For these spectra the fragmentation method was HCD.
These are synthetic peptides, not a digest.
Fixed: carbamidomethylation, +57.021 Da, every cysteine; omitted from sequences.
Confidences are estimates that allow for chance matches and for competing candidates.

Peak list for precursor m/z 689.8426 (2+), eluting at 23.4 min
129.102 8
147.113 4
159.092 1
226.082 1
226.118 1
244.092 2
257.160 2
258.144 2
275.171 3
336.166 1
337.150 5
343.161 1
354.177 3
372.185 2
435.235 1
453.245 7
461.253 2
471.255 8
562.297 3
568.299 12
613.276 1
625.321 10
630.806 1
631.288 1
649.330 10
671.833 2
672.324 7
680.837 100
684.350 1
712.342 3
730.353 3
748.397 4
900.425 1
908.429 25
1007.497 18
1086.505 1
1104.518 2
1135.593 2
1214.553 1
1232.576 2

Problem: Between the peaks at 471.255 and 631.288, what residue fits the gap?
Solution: Gap: 160.033 | Match: cysteine (C) with carbamidomethylation | Residue mass: 160.031

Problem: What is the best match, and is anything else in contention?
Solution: ENKVCVSTWQK (confidence 99%)

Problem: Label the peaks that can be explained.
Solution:
- y1-H2O+, 129.102
- y1+, 147.113
- Imm-W, 159.092
- b2-H2O+, 226.082
- b2+, 244.092
- y2-H2O+, 257.160
- y2-NH3+, 258.144
- y2+, 275.171
- b3-H2O+, 354.177
- b3+, 372.185
- b4-H2O+, 453.245
- y3+, 461.253
- b4+, 471.255
- y4+, 562.297
- y9++, 568.299
- b5-H2O+, 613.276
- y10++, 625.321
- b5+, 631.288
- y5+, 649.330
- p-H2O++, 680.837
- b6-H2O+, 712.342
- b6+, 730.353
- y6+, 748.397
- b8-H2O+, 900.425
- y7+, 908.429
- y8+, 1007.497
- b9-H2O+, 1086.505
- b9+, 1104.518
- y9+, 1135.593
- b10-H2O+, 1214.553
- b10+, 1232.576

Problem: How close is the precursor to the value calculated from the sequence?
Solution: The calculated m/z is 689.8428, so the error is -0.3 ppm.